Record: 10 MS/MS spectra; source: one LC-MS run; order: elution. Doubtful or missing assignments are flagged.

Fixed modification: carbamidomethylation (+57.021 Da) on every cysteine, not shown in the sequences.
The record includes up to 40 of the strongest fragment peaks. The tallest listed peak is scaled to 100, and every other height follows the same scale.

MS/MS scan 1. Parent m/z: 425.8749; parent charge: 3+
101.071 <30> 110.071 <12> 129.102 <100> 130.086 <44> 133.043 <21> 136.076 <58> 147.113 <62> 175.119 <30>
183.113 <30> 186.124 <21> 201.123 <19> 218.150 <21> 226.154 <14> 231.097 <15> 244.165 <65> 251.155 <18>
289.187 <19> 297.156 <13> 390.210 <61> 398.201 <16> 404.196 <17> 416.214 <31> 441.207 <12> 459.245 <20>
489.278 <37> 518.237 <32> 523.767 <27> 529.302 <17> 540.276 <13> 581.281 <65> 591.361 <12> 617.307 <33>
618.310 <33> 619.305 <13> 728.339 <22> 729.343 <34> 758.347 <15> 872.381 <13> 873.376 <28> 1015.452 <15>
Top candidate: SPAQGVSCVSQR, probability 90%
Peak labels:
imm. Q	101.071
imm. C(cam)	133.043
y1	175.119
y3	390.210
b5	441.207
y4	489.278
b6	540.276

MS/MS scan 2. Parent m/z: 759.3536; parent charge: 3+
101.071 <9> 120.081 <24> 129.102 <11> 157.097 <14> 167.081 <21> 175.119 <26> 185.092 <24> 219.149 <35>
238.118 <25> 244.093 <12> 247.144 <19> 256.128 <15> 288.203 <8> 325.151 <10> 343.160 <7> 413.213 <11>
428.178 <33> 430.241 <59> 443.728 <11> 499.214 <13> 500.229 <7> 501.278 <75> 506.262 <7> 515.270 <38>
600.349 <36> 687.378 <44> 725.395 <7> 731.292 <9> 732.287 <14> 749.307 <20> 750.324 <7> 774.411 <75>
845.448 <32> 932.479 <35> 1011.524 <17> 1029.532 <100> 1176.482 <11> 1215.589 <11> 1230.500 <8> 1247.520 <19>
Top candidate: VFSGEDNPSQDAPSASSVAPASR, probability 99%
Peak labels:
imm. Q	101.071
imm. F	120.081
int PS-CO	157.097
int PS-H2O	167.081
y1	175.119
int PS	185.092
a2	219.149
int APS-H2O	238.118
int QD	244.093
b2	247.144
int APS	256.128
int PSAS	343.160
y4-NH3	413.213
int PSQD	428.178
y4	430.241
int PSQDA	499.214
y5	501.278
y11-H2O++	506.262
y11++	515.270
y6	600.349
y7	687.378
b7-NH3	732.287
b7	749.307
y8	774.411
y9	845.448
y10	932.479
y11-H2O	1011.524
y11	1029.532
b11	1176.482
y13	1215.589
b12-NH3	1230.500
b12	1247.520

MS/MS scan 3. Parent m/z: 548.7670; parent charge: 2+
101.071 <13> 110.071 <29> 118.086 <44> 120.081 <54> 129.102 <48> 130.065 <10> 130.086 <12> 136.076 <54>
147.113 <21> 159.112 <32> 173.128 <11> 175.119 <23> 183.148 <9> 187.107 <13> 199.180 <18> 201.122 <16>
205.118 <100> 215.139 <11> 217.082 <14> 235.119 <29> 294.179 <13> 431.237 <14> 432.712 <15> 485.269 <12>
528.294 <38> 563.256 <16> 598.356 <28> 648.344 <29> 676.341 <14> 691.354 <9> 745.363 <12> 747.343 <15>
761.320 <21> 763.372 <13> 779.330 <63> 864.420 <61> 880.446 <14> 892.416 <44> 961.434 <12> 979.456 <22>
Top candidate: TDFRDGSISV, probability 90%
Peak labels:
y1	118.086
imm. F	120.081
y2-H2O	187.107
y2	205.118
b2	217.082
b7-H2O	761.320
b7	779.330
a8	864.420
y8	880.446
b8	892.416
b9-H2O	961.434
Further peaks fit a co-eluting peptide: KQVEILNQYPHFK, charge 3, m/z 548.63; its peaks: y1 147.113, y2 294.179, y3 431.237, b4 485.269, y4 528.294, b5 598.356, y5 691.354

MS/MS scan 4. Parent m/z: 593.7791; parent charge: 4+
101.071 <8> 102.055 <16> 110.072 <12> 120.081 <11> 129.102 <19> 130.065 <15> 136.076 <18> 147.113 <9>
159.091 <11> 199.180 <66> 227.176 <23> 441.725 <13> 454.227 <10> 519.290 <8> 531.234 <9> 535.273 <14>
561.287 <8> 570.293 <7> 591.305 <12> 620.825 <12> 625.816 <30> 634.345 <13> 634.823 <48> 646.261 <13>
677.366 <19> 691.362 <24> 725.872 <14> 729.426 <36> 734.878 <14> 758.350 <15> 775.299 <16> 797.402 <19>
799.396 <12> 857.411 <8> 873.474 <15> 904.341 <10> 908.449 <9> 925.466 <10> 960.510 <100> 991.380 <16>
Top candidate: RPLEDRDLWSLSEEDCSHK, probability 99%
Peak labels:
imm. E	102.055
imm. H	110.072
y1-H2O	129.102
y1	147.113
imm. W	159.091
b7++	441.725
y4	531.234
b9++	591.305
b10-H2O++	625.816
b10++	634.823
y5	646.261
b11++	691.362
b12-H2O++	725.872
b12++	734.878
y6	775.299
b13++	799.396
y7	904.341
y8	991.380
Further peaks fit a co-eluting peptide: IISGSPLGSLSR, charge 2, m/z 593.84; its peaks: b2 227.176, y5 519.290, y7 729.426, y9 873.474, y10 960.510

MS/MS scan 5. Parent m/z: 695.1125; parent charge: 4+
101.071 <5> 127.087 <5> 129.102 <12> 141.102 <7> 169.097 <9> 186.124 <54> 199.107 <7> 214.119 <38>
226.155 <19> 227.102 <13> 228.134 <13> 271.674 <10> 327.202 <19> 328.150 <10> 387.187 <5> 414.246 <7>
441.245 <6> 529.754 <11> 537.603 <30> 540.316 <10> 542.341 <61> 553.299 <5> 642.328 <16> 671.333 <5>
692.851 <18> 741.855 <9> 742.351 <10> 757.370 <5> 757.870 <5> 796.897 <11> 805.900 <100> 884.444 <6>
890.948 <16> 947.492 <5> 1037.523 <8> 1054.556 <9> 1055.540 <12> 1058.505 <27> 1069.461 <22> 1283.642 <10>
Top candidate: NVINVQTDLGIPETPKPSCGDPAARK, probability 99%
Peak labels:
imm. Q	101.071
y1-H2O	129.102
int PA-CO	141.102
int PA	169.097
a2	186.124
int TP	199.107
b2	214.119
int PK	226.155
int PE	227.102
int IN	228.134
y5++	271.674
b3	327.202
int PET	328.150
int TDLG	387.187
b4	441.245
y10++	529.754
y15+++	537.603
b5	540.316
y5	542.341
int PETPK	553.299
y12++	642.328
y13++	692.851
y14++	757.370
y14++ M+1	757.870
y15-H2O++	796.897
y15++	805.900
b8	884.444
y17++	890.948
y18++	947.492
b10-NH3	1037.523
b10	1054.556
y20++	1055.540
y10	1058.505
y12	1283.642

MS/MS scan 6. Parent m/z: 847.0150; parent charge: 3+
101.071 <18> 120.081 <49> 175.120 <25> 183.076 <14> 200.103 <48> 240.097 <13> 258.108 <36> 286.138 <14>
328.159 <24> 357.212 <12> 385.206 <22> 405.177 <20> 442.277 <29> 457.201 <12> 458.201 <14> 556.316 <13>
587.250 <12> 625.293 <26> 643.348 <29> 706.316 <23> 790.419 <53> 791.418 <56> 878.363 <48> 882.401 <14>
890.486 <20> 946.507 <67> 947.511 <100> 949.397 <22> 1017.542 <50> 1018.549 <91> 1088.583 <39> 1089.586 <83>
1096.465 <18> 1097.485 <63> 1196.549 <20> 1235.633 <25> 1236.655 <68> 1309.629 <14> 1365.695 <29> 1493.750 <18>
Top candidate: GEPNNIGEEDCVEFAGDGWNDSK, probability 60%; or other, probability 40%
Peak labels:
imm. F	120.081
b6	625.293
y6	706.316
y8	878.363
y9	949.397
y10	1096.465

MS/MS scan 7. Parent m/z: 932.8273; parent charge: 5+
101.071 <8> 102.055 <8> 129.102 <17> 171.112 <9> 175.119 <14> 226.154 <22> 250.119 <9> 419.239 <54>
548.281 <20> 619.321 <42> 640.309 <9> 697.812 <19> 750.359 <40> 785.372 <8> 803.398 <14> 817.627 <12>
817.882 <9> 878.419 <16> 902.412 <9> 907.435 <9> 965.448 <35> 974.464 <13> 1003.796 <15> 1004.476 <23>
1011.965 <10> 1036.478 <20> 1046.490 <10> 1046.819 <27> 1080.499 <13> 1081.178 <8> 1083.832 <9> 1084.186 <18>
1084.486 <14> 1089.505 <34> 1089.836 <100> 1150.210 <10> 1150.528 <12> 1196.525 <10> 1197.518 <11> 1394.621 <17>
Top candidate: DTEPKPLEGTHLMGEKDSNIRELECEQEPTCASQMAEPFR, probability 90%
Peak labels:
imm. Q	101.071
imm. E	102.055
y1	175.119
int PK	226.154
y3	419.239
y4	548.281
y5	619.321
y12++	697.812
y6	750.359
y7	878.419
b24+++	907.435
y8	965.448
b18-H2O++	974.464
b26+++	1003.796
y9	1036.478
b27+++	1046.490
b27+++ M+1	1046.819
b28+++	1089.505
b28+++ M+1	1089.836
y10	1196.525
y10 M+1	1197.518
y12	1394.621

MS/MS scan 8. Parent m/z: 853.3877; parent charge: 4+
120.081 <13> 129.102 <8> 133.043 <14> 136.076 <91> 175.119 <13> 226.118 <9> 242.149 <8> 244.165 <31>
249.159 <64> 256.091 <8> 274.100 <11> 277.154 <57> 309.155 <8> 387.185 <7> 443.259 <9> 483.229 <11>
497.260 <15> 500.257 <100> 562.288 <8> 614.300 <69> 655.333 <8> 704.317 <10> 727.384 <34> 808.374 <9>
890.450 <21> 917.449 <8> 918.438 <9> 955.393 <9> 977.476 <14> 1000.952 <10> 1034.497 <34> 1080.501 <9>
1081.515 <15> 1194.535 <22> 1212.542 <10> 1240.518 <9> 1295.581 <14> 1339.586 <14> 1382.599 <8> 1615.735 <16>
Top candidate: IYVDAVINHMCGAGNPAGTSSTCGSYLNPNNR, probability 90%
Peak labels:
imm. C(cam)	133.043
imm. Y	136.076
y1	175.119
int PAG	226.118
a2	249.159
b2	277.154
y4-NH3	483.229
y4	500.257
b5	562.288
y5	614.300
y6	727.384
b15++	808.374
y7	890.450
y8	977.476
y9	1034.497
y10	1194.535
y11	1295.581
y12	1382.599
b15	1615.735

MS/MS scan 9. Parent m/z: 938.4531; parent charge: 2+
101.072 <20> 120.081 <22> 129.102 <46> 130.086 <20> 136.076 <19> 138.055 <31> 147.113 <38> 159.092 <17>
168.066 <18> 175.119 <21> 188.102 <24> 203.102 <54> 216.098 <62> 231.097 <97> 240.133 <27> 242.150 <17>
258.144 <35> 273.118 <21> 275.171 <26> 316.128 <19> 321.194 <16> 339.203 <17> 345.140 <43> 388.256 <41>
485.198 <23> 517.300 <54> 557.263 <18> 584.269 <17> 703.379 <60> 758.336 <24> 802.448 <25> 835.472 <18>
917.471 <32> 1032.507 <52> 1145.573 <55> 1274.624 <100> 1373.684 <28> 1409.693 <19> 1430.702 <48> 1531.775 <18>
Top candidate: TENTGVELDDVWELQK, probability 99%
Peak labels:
imm. Q	101.072
y1-H2O	129.102
y1-NH3	130.086
y1	147.113
imm. W	159.092
int NT-CO	188.102
a2	203.102
int NT	216.098
b2	231.097
int LQ	242.150
y2-NH3	258.144
int NTG	273.118
y2	275.171
int WE	316.128
b3	345.140
y3	388.256
b5-H2O	485.198
y4	517.300
b6-H2O	584.269
y5	703.379
y6	802.448
y7	917.471
y8	1032.507
y9	1145.573
y10	1274.624
y11	1373.684
y12	1430.702
y13	1531.775

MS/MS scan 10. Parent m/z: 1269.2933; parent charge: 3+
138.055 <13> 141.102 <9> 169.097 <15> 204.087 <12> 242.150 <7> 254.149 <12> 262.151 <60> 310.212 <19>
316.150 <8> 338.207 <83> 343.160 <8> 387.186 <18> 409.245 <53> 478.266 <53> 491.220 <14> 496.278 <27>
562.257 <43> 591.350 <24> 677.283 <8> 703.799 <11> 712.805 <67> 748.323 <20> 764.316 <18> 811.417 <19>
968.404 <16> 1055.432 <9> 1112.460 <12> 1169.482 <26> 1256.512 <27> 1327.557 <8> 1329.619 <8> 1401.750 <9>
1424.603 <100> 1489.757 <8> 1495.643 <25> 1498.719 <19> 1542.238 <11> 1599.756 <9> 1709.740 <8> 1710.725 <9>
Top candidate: (pyro)-QLIASLDSPQLSQVHGVIQVDVAPASGGSGFSDAGGDSR, probability 90%
Peak labels:
int AP-CO	141.102
int AP	169.097
int QL	242.150
y2	262.151
a3	310.212
int SLD	316.150
b3	338.207
int QVD	343.160
int ASLD	387.186
b4	409.245
b5-H2O	478.266
y5	491.220
b5	496.278
y6	562.257
b6-H2O	591.350
y7	677.283
y16-H2O++	703.799
y16++	712.805
y17++	748.323
y8	764.316
b8	811.417
y10	968.404
y11	1055.432
y12	1112.460
y13	1169.482
y14	1256.512
y15	1327.557
y16	1424.603
y17	1495.643
y19	1709.740

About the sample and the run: Species sampled: Mus musculus. Conditions of this sample: genotype: wild type; material: spleen; extract: integral membrane fraction (carbonate-extracted); time: adult. The proteins underwent trypsin digestion.